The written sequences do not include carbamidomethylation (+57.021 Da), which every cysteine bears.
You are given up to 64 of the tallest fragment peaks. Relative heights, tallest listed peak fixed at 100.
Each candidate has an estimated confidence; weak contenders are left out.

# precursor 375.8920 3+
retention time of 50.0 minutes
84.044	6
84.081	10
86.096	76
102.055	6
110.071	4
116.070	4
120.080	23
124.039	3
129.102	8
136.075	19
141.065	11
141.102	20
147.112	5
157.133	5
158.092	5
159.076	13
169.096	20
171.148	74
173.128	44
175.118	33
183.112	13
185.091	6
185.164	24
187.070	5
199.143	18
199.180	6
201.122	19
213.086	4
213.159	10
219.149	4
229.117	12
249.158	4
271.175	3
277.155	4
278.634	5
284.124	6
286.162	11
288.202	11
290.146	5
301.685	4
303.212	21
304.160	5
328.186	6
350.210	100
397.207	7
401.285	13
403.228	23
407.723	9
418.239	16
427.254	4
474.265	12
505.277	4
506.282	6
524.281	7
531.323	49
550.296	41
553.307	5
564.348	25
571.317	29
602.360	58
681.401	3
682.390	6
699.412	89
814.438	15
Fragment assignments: 84.081: imm. K-NH3 | 86.096: imm. L/I | 129.102: y1-H2O | 141.102: internal PA-CO | 147.112: y1 | 169.096: internal PA | 171.148: a2 | 185.091: internal DP-CO | 185.164: internal VL-CO | 199.143: b2 | 201.122: internal LD-CO | 213.086: internal DP | 213.159: internal VL | 229.117: internal LD | 284.124: internal DPA | 301.685: y5++ | 303.212: y2 | 328.186: internal VLD | 350.210: y6++ | 397.207: internal LDPA | 407.723: y7++ | 418.239: y3 | 427.254: b4 | 531.323: y4 | 553.307: internal PALDR | 602.360: y5 | 681.401: y6-H2O | 682.390: y6-NH3 | 699.412: y6 | 814.438: y7
Sequences that fit:
  VVLDPALDRK [0.99]
Mods: none; Chemical formula: C50H88N14O15; Calculated monoisotopic mass: 1124.6554 Da; Precursor mass error: -1.1 ppm; Intensity explained: 63%; Bonds covered: 8 of 9; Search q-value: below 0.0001

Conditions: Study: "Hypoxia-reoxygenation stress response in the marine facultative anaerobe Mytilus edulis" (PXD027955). The sample material stems from Mytilus edulis. Peptides were generated by digestion with trypsin. Analysis was carried out on Q Exactive.